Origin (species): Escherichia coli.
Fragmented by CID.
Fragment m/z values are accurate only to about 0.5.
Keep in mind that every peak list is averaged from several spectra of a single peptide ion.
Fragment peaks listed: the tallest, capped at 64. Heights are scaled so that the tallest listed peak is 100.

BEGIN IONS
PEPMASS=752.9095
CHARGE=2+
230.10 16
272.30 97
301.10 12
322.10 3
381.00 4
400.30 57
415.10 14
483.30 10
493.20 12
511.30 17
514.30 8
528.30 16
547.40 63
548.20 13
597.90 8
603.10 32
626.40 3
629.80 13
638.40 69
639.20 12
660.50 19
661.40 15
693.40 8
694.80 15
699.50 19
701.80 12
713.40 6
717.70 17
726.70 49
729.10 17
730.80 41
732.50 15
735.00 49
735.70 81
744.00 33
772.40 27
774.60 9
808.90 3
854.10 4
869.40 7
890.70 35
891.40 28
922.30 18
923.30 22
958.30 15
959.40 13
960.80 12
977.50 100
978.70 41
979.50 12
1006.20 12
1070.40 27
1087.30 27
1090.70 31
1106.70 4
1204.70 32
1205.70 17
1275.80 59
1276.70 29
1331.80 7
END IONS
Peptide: TQANLSETLFKPR (confidence 0.99)
Formula: C66H109N19O21
Theoretical neutral mass: 1503.8045 Da
Bond coverage: 9 of 12
Order not fixed by the main ion series: T1-Q2, E7-T8, P12-R13
Annotation: 977.50 y8; 272.30 y2; 638.40 y11(2+); 547.40 y4; 1275.80 y11; 400.30 y3; 890.70 y7; 744.00 parent-H2O(2+); 603.10 y10(2+); 1204.70 y10; 1090.70 y9; 1276.70 y11 isotope; 660.50 y5; 1205.70 y10 isotope; 511.30 b5-NH3; 230.10 b2; 528.30 b5; 301.10 b3; 693.40 y12-H2O(2+)